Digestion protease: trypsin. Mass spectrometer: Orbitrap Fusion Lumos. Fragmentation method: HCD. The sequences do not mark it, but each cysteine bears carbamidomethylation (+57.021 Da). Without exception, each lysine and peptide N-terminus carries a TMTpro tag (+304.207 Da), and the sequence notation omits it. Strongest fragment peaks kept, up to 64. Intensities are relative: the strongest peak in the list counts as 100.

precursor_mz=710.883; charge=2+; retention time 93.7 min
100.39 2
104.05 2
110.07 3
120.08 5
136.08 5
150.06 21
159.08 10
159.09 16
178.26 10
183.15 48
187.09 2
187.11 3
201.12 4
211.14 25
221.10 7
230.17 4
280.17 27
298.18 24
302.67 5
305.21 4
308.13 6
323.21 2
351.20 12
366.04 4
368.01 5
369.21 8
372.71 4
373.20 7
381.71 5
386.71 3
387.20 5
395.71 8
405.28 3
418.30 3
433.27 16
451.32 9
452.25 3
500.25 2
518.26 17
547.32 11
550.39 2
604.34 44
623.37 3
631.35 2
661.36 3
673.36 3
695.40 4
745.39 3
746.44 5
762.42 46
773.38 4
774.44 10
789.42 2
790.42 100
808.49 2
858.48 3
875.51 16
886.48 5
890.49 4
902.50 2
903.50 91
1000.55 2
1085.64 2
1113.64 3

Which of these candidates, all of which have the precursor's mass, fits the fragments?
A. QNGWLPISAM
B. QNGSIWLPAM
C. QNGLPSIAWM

Candidate A.

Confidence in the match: 0.99
Assignments:
150.06 → y1
221.10 → y2
308.13 → y3
518.26 → y5
631.35 → y6
433.27 → b1
547.32 → b2
604.34 → b3
790.42 → b4
903.50 → b5
1000.55 → b6
1113.64 → b7
500.25 → y5-H2O
773.38 → b4-NH3
886.48 → b5-NH3
405.28 → a1
762.42 → a4
875.51 → a5
1085.64 → a7
159.08 → internal-SA
183.15 → internal-LP-CO
201.12 → internal-IS
211.14 → internal-LP
280.17 → internal-PIS-H2O
298.18 → internal-PIS
369.21 → internal-PISA
104.05 → imm. M
159.09 → imm. W
305.21 → whole tag